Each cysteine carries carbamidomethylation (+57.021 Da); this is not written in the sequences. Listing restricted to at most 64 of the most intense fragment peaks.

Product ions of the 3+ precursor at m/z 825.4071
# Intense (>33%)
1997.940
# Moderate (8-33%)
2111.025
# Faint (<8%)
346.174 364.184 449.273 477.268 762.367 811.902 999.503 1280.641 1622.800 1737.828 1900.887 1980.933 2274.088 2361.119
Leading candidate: ISYIPYDVQDDVECLHVRPR - 90%
Modifications: only the fixed ones | Molecular formula: C109H168N30O34S | Matched intensity: 98% | Bond coverage: 9 of 19 | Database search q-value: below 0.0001 | Observed mass: 2473.199 Da | Stretches of unproven order: Q9-D10, D11-R20
Identified fragments:
346.17  b3-H2O
364.18  b3
449.27  a4
477.27  b4
762.37  y12++
811.90  y13++
1280.64  y10
1622.80  y13
1737.83  y14
1900.89  y15
1997.94  y16
2111.03  y17
2274.09  y18
2361.12  y19

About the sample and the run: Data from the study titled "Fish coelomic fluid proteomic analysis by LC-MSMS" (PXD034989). Peptides were generated by digestion with trypsin. MS instrument: timsTOF Pro.